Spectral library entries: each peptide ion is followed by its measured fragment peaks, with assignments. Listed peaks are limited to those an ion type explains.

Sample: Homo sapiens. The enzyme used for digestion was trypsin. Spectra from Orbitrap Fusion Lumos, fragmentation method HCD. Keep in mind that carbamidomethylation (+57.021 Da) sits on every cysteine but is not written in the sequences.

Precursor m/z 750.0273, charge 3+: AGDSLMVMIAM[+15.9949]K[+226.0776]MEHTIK
129.066 <626> "b2+"
129.102 <202> "y1-H2O+"
147.112 <286> "y1+"
201.123 <262> "int(SL)"
203.066 <222> "int(DS)"
203.121 <363> "int(MV-CO)"
217.136 <252> "int(LM-CO)"
231.115 <523> "int(MV)"
244.092 <548> "b3+"
245.131 <251> "int(LM)"
260.087 <250> "int(GDS)"
260.196 <270> "y2+"
313.113 <347> "b4-H2O+"
331.124 <355> "b4+"
332.163 <191> "int(SLM)"
361.244 <278> "y3+"
362.156 <451> "int(MVM)"
373.170 <175> "int(GDSL)"
416.214 <397> "a5+"
426.197 <242> "b5-H2O+"
444.209 <380> "b5+"
498.303 <356> "y4+"
627.346 <234> "y5+"
633.815 <183> "y9-CH4SO++"
665.819 <169> "y9++"
666.318 <250> "y9++ 13C"
722.359 <343> "y10++"
755.881 <286> "y11-CH4SO++"
758.385 <333> "y6+"
787.878 <655> "y11++"
805.416 <249> "y12-CH4SO++"
805.920 <334> "y12-CH4SO++ 13C"
837.418 <475> "y12++"
870.935 <237> "y13-CH4SO++"
871.439 <365> "y13-CH4SO++ 13C"
902.934 <656> "y13++"
903.435 <999> "y13++ 13C"
927.474 <163> "y14-CH4SO++"
959.475 <229> "y14++"
1003.001 <185> "y15++"
1112.552 <291> "y7+"
1195.596 <308> "y8-CH4SO+"
1259.594 <187> "y8+"
1266.631 <247> "y9-CH4SO+"
1267.634 <351> "y9-CH4SO+ 13C"
1330.631 <615> "y9+"
1443.722 <195> "y10+"
1574.745 <220> "y11+"
Confidence: high